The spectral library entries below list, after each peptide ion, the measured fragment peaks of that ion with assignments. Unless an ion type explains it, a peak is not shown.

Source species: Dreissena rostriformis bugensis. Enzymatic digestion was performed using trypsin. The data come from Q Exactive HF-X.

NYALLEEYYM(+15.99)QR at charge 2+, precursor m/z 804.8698
101.071 8 imm(Q)
136.076 38 imm(Y)
175.119 22 y1
250.118 55 a2
261.087 11 b2-17
278.114 91 b2
286.145 10 y2-17
331.134 8 b3-18
332.124 11 b3-17
349.150 100 b3
462.233 12 b4
549.279 9 y4-64
613.274 10 y4
712.338 17 y5-64
776.336 14 y5
905.380 14 y6
970.421 29 y7-64
1034.431 15 y7
1083.509 21 y8-64
1147.512 13 y8
1196.589 11 y9-64
1260.581 10 y9
1267.635 9 y10-64
Confidence in the match: 99%